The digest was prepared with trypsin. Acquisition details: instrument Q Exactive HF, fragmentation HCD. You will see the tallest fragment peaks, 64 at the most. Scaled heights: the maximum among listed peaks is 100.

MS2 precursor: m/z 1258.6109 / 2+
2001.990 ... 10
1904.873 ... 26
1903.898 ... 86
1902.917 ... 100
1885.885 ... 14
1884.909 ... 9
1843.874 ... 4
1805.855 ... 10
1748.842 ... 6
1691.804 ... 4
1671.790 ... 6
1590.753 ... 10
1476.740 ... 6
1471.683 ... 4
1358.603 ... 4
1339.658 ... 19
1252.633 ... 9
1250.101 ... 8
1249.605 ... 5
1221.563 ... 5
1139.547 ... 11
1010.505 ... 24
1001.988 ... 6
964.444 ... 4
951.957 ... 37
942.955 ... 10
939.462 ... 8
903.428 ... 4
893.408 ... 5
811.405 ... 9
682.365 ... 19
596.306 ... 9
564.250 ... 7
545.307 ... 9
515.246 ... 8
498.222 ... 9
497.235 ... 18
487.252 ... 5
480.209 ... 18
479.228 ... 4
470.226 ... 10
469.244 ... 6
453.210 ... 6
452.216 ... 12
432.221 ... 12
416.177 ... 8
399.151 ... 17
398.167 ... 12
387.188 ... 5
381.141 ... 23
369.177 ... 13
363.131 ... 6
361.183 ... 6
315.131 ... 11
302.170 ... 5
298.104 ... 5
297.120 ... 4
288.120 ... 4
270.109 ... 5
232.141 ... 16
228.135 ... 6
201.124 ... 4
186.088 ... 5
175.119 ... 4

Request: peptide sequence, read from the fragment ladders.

In neutral form, the 2+ precursor at m/z 1258.6109 has a mass of 2515.207 Da.

y series (read from the C-terminus; start 19.018, water plus a proton):
y1 175.119: +156.101 = R
y2 232.141: +57.022 = G
y3 361.183: +129.042 = E
y4 432.221: +71.038 = A
y5 545.307: +113.086 = L/I
y6 682.365: +137.058 = H
y7 811.405: +129.040 = E
y8 939.462: +128.057 = Q
y9 1010.505: +71.043 = A
y10 1139.547: +129.042 = E
y11 1252.633: +113.086 = L/I
y12 1339.658: +87.025 = S
y? 1590.753: +251.095 = a gap that may be H + N (this step gives no order)
y? 1691.804: +101.051 = T
y? 1748.842: +57.038 = G
y? 1805.855: +57.013 = G
y? 1902.917: +97.062 = P
y? 2001.990: +99.073 = V
From the end of the y ladder to the whole peptide (MH+): 514.22 = a gap, left open

The b ladder begins at 1.007 (a proton) and is read from the N-terminus:
b2 186.088: +185.081 = a gap that may be A + N, or G + Q (this step gives no order)
b3 315.131: +129.043 = E
b4 416.177: +101.046 = T
b5 515.246: +99.069 = V

Putting the steps together: <185.081>ETVVPGGT<251.095>SLEAQEHLAEGR. This is not a full sequence. L stands for leucine or isoleucine, which have the same mass.

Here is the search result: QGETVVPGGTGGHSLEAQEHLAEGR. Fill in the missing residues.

QG accounts for the 185.081 gap (calc. 185.080).
GGH accounts for the 251.095 gap (calc. 251.102).
The whole peptide comes to 2515.205 Da, against 2515.207 measured.

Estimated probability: 0.99
What each peak is: 175.119 -> y1, 232.141 -> y2, 361.183 -> y3, 432.221 -> y4, 545.307 -> y5, 682.365 -> y6, 811.405 -> y7, 939.462 -> y8, 1010.505 -> y9, 1139.547 -> y10, 1252.633 -> y11, 1339.658 -> y12, 1476.740 -> y13, 1590.753 -> y15, 1691.804 -> y16, 1748.842 -> y17, 1805.855 -> y18, 903.428 -> y18++, 1902.917 -> y19, 951.957 -> y19++, 2001.990 -> y20, 186.088 -> b2, 315.131 -> b3, 416.177 -> b4, 515.246 -> b5, 1884.909 -> y19-H2O, 1885.885 -> y19-NH3, 942.955 -> y19-H2O++, 297.120 -> b3-H2O, 298.104 -> b3-NH3, 398.167 -> b4-H2O, 399.151 -> b4-NH3, 497.235 -> b5-H2O, 498.222 -> b5-NH3, 596.306 -> b6-H2O, 487.252 -> a5, 1249.605 -> parent-H2O++, 1250.101 -> parent-NH3++, 201.124 -> internal TV, 270.109 -> internal GET-H2O, 288.120 -> internal GET, 387.188 -> internal GETV